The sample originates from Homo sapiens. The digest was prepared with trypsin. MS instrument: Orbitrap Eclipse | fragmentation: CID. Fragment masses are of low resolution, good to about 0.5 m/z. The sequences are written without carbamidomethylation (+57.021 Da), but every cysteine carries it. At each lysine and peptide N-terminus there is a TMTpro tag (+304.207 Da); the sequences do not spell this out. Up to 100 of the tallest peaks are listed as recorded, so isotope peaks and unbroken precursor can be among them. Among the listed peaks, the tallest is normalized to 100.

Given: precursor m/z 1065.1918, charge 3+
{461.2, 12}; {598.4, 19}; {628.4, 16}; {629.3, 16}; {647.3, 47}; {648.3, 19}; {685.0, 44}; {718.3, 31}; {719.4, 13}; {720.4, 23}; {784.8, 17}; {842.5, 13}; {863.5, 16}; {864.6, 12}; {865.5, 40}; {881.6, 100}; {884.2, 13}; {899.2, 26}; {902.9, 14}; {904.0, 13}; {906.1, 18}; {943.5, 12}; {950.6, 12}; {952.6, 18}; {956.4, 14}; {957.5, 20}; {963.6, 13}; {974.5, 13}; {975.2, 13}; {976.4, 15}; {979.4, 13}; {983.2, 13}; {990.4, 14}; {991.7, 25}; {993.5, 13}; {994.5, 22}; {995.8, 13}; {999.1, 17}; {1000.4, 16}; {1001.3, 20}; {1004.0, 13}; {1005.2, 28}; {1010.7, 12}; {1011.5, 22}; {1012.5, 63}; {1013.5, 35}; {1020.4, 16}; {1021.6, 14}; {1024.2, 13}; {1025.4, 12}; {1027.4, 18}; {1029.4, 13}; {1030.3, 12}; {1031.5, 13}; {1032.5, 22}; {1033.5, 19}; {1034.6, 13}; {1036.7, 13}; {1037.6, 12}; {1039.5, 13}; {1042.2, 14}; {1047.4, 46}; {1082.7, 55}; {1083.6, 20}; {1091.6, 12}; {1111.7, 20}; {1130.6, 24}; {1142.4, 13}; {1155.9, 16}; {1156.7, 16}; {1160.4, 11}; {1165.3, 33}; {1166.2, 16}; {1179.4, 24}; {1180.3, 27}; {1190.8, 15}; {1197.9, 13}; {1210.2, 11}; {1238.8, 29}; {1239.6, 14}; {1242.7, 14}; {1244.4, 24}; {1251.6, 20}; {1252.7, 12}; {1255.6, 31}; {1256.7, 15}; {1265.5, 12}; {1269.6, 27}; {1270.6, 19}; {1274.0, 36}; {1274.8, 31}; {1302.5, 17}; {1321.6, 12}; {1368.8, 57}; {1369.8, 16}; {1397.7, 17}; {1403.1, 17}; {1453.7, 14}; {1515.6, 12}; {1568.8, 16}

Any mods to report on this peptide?
Nope.

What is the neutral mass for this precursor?
Computed: 3192.554 Da. Method: (m/z − 1.00728) × 3.

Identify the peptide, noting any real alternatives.
TGGSGEAYDIIAEDIQGTVFFAGEATNR, 99%

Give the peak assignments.
461.2: y4, 647.3: y6, 648.3: y6 M+1, 685.0: b11(2+), 718.3: y7, 719.4: y7 M+1, 842.5: b14(2+), 865.5: y8, 899.2: b15(2+), 991.7: b17(2+), 994.5: y9-H2O, 1012.5: y9, 1013.5: y9 M+1, 1042.2: b18(2+), 1082.7: b19-H2O(2+), 1091.6: b19(2+), 1111.7: y10, 1165.3: b20(2+), 1238.8: b21(2+), 1251.6: y12-H2O, 1255.6: b10, 1256.7: b10 M+1, 1269.6: y12, 1270.6: y12 M+1, 1274.0: b22(2+), 1368.8: b11, 1369.8: b11 M+1, 1397.7: y13, 1568.8: b13

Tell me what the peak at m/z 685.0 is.
m/z 685.0: b11(2+), the first 11 residues (TGGSGEAYDII), charge 2+.